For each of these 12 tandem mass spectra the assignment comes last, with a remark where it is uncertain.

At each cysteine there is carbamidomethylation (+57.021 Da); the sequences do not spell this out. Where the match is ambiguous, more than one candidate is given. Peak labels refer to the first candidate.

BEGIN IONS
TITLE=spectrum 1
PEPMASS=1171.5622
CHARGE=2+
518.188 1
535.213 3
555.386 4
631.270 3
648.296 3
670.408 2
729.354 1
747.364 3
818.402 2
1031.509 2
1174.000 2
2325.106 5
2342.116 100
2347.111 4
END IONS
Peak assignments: 518.19 b5-NH3, 535.21 b5, 555.39 y5, 631.27 b6-NH3, 648.30 b6, 670.41 y6, 729.35 b7-H2O, 747.36 b7, 818.40 b8, 1031.51 b10, 2342.12 prec
Ranking:
1. EGNYAIVANVESM[Oxidation]DYDPLVVK, highly likely
PTMs: oxidation on M13 | Chemical formula: C103H160N24O36S | Intensity explained: 92% | Bonds covered: 7 of 20 | From protein: Exocyst complex component 4 (Exoc4, O35382) | Observed mass: 2341.110 Da

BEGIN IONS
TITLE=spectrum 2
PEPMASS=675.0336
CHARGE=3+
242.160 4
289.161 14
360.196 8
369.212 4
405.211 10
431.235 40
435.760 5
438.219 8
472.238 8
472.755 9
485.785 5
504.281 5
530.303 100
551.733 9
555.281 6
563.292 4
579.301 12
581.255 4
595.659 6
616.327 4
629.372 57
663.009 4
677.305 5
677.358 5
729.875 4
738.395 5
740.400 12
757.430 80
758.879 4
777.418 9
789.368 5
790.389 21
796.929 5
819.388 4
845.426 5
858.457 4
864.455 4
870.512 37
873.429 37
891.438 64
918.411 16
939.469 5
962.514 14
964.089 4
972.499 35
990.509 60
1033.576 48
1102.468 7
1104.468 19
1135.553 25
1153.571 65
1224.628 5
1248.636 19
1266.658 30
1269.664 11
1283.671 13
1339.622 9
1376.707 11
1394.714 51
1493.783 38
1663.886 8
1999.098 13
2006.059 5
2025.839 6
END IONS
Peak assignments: 289.16 y3, 360.20 y4, 405.21 internal YLQ, 431.24 y5, 435.76 y9^2, 504.28 internal VYLQ, 530.30 y6, 579.30 b7, 629.37 y7, 738.40 b15-H2O^2, 740.40 y8-NH3, 757.43 y8, 790.39 b9, 796.93 b16^2, 870.51 y9, 873.43 b10-H2O, 891.44 b10, 962.51 a11, 972.50 b11-H2O, 990.51 b11, 1033.58 y10, 1135.55 b12-H2O, 1153.57 b12, 1248.64 b13-H2O, 1266.66 b13, 1376.71 b14-H2O, 1394.71 b14, 1493.78 b15, 1663.89 b17
Ranking:
1. RGPGPGGPNTVYLQVVAAGGR, almost certain
PTMs: none | Chemical formula: C88H143N29O26 | Intensity explained: 79% | Bonds covered: 11 of 20 | From protein: Zinc phosphodiesterase ELAC protein 2 (Elac2, Q80Y81) | Observed mass: 2022.079 Da

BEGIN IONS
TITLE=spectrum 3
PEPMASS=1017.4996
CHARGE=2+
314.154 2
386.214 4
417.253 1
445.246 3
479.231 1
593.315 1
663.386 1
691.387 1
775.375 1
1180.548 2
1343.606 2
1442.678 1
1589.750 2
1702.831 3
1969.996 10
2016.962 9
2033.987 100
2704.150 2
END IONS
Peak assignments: 314.15 b3-H2O, 386.21 y3, 417.25 a4, 445.25 b4, 663.39 a6, 691.39 b6, 775.38 y6, 1180.55 y10, 1343.61 y11, 1442.68 y12, 1589.75 y13, 1702.83 y14, 2033.99 prec
Ranking:
1. MTVLFVYNGPHM[Oxidation]LEPNR, highly likely
PTMs: oxidation on M12 | Chemical formula: C91H140N24O25S2 | Intensity explained: 84% | Bonds covered: 7 of 16 | From protein: Structural maintenance of chromosomes protein 5 (Smc5, Q8CG46) | Observed mass: 2032.985 Da

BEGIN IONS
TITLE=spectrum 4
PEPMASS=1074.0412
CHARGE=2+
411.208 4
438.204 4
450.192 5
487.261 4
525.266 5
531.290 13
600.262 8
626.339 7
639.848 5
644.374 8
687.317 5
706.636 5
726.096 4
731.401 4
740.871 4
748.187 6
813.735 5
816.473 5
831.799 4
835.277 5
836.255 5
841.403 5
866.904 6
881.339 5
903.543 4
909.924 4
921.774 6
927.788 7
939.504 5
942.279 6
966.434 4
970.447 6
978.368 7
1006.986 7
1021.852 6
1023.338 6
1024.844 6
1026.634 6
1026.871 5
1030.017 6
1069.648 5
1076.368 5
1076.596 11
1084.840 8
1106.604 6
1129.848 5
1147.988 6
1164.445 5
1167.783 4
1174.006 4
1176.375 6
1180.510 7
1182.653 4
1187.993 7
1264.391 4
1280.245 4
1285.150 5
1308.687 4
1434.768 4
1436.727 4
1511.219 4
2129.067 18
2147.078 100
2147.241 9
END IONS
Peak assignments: 531.29 y4, 600.26 b7, 644.37 y5, 841.40 b9, 970.45 b10, 2147.08 prec
Ranking:
1. DPASGTALQEISFWLNLER, highly likely
PTMs: none | Chemical formula: C96H147N25O31 | Intensity explained: 30% | Bonds covered: 5 of 18 | From protein: Cytoplasmic dynein 1 heavy chain 1 (Dync1h1, Q9JHU4) | Observed mass: 2146.068 Da

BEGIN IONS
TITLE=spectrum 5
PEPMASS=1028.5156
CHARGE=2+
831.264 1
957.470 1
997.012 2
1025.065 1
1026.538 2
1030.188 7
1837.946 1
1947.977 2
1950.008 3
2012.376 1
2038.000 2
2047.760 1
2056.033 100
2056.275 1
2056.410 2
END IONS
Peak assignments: 1837.95 y15, 2056.03 prec
Ranking:
1. AM[Oxidation]HLYEACLTLLQVYSK, about even
Observed mass: 2055.017 Da

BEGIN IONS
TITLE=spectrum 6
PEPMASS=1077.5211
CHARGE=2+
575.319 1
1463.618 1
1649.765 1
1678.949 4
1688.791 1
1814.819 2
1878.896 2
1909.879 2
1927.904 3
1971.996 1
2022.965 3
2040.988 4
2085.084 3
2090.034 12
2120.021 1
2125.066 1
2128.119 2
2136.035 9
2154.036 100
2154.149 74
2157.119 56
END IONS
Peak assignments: 575.32 b5, 1878.90 b16, 2154.04 prec
Ranking:
1. YILANIGDHFCQM[Oxidation]VISEK, about even
Observed mass: 2153.028 Da

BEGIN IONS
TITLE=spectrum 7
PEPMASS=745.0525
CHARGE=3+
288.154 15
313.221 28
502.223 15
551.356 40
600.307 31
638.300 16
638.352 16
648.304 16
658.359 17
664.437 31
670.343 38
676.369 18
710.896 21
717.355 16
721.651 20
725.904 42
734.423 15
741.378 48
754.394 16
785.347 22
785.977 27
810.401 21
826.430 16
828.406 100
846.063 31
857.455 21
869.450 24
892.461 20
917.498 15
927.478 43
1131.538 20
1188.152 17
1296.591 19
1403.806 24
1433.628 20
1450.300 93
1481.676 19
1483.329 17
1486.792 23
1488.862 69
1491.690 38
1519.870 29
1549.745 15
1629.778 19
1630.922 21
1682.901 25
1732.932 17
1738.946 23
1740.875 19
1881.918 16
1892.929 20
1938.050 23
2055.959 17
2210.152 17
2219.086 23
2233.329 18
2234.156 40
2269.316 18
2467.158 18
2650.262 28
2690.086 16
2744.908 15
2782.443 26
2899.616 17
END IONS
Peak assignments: 288.15 internal ISS, 551.36 b6, 664.44 b7, 670.34 y6, 741.38 y7, 785.35 y15^2, 810.40 y8-H2O, 828.41 y8, 927.48 y9, 1131.54 y11, 1892.93 y18
Ranking:
1. VAGLPLISSTYGM[Oxidation]VSAAYTSTK, highly likely
PTMs: oxidation on M13 | Chemical formula: C99H161N23O33S | Intensity explained: 24% | Bonds covered: 8 of 21 | From protein: Perilipin-3 (Plin3, Q9DBG5) | Observed mass: 2232.136 Da

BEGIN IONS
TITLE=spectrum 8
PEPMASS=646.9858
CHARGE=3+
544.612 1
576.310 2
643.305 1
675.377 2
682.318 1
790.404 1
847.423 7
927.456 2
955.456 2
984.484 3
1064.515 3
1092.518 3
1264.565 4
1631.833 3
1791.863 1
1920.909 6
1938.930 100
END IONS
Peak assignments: 544.61 y15^3, 576.31 y5, 675.38 y6, 682.32 b12^2, 790.40 y7, 847.42 y8, 927.46 a8, 955.46 b8, 984.48 y9, 1064.52 a9, 1092.52 b9, 1264.57 b11, 1631.83 y15, 1791.86 y16, 1938.93 prec
Ranking:
1. FCHRPSGLHGDVSLSNR, highly likely
PTMs: only the fixed ones | Chemical formula: C81H127N29O25S | Intensity explained: 95% | Bonds covered: 7 of 16 | From protein: Speckle targeted PIP5K1A-regulated poly(A) polymerase (Tut1, Q8R3F9) | Observed mass: 1937.936 Da

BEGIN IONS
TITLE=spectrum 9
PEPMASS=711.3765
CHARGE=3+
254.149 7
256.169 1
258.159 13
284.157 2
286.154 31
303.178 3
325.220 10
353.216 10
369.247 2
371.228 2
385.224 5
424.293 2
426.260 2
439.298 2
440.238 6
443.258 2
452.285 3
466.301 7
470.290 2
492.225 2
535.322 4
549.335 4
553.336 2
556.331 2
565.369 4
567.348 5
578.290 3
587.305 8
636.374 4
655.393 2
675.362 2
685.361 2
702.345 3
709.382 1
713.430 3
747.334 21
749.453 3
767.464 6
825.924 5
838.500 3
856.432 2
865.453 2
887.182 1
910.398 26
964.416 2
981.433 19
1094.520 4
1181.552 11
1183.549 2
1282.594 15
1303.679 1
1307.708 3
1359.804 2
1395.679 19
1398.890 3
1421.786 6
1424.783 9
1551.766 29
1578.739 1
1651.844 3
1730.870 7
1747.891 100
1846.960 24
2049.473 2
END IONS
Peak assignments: 254.15 internal PVG, 258.16 a2, 286.15 b2, 303.18 y2, 353.22 internal VPVG, 369.25 internal VGVL, 371.23 internal GVLT, 385.22 b3, 440.24 y3, 466.30 internal PVGVL, 567.35 internal PVGVLT, 587.31 y4, 747.33 y5, 825.92 y14^2, 865.45 y15-H2O^2, 910.40 y6, 964.42 y7-NH3, 981.43 y7, 1094.52 y8, 1181.55 y9, 1282.59 y10, 1395.68 y11, 1551.77 y13, 1730.87 y15-NH3, 1747.89 y15, 1846.96 y16
Ranking:
1. VWVPVGVLTSLAYCFHQR, almost certain
PTMs: only the fixed ones | Chemical formula: C100H150N26O24S | Intensity explained: 78% | Bonds covered: 14 of 17 | From protein: Lysophosphatidic acid phosphatase type 6 (Acp6, Q8BP40) | Observed mass: 2131.108 Da

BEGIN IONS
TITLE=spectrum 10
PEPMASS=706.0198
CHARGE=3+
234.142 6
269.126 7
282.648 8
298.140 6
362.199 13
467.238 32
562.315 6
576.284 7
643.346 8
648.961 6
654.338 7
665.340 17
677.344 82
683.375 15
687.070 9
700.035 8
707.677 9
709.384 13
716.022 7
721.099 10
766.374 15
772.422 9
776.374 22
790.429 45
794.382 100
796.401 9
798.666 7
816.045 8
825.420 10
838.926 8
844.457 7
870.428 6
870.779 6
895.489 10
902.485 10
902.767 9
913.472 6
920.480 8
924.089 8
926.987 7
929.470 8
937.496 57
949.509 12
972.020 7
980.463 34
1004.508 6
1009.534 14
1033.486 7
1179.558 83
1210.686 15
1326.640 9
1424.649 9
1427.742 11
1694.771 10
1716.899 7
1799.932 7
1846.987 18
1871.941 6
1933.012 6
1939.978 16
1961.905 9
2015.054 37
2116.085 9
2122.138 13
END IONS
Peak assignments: 234.14 y2, 282.65 b4^2, 362.20 y3, 467.24 b3, 562.32 y5, 665.34 b5, 677.34 y6, 772.42 y7-H2O, 776.37 b6-H2O, 790.43 y7, 794.38 b6, 825.42 y14^2, 920.48 y8-NH3, 937.50 y8, 980.46 b7, 1179.56 b9, 1326.64 b10
Ranking:
1. RFYPTEWQAFIDSLQSK, almost certain
PTMs: none | Chemical formula: C99H142N24O28 | Intensity explained: 54% | Bonds covered: 11 of 16 | From protein: Nucleolar protein 16 (Nop16, Q9CPT5) | Observed mass: 2115.038 Da

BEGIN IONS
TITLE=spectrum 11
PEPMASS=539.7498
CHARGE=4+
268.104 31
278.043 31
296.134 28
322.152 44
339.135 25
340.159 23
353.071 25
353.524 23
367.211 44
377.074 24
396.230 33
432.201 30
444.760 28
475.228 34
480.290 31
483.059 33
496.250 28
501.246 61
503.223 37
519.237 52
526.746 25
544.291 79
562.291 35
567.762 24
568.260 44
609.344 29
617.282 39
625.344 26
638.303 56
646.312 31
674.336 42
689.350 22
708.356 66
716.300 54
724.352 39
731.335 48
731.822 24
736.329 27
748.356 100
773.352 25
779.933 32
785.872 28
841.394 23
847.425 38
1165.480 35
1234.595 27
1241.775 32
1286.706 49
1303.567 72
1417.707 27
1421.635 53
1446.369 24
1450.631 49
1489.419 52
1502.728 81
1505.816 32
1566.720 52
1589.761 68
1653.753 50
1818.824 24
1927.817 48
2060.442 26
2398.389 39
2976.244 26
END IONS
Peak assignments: 322.15 b3-H2O, 340.16 b3, 475.23 a4, 480.29 y4-CH4SO, 503.22 b4, 544.29 y4, 638.30 y9^2, 716.30 b7-H2O, 1502.73 y12-CH4SO, 1566.72 y12, 1589.76 y13-CH4SO, 1653.75 y13
Ranking:
1. HTTYSSGFHFHFYIM[Oxidation]HK, highly likely
PTMs: oxidation on M15 | Chemical formula: C102H134N26O25S | Intensity explained: 24% | Bonds covered: 5 of 16 | From protein: EEF1A lysine methyltransferase 4 (Eef1akmt4, P0DPE0) | Observed mass: 2154.970 Da

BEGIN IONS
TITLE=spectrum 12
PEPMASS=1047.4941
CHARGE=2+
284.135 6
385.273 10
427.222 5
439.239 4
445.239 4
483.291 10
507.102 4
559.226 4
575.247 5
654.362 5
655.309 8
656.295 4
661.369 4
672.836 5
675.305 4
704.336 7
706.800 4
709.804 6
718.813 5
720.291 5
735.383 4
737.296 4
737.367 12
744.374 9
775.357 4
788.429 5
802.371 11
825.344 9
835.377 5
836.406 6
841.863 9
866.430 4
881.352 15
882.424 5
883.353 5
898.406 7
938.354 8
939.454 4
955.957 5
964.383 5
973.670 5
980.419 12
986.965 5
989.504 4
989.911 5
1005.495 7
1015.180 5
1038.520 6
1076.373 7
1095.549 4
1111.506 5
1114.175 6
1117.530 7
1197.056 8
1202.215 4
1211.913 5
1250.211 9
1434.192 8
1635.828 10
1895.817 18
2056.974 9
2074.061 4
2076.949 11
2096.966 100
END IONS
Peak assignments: 483.29 b5, 802.37 b8, 841.86 y15^2, 866.43 b9-CH4SO, 881.35 y7, 898.41 y16^2, 980.42 y8
Ranking:
1. GQLIAGM[Oxidation]DQALVGM[Oxidation]CVNER, highly likely
PTMs: oxidation on M7 and oxidation on M14 | Chemical formula: C84H144N26O30S3 | Intensity explained: 13% | Bonds covered: 6 of 18 | From protein: Peptidyl-prolyl cis-trans isomerase FKBP9 (Fkbp9, Q9Z247) | Observed mass: 2092.974 Da

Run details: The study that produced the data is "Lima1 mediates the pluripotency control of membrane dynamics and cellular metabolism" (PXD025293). Sample source (organism): Mus musculus. Enzyme used for proteolysis: trypsin. Data acquired on timsTOF Pro. Fragment peaks have been charge-reduced to 1+ wherever their charge could be determined.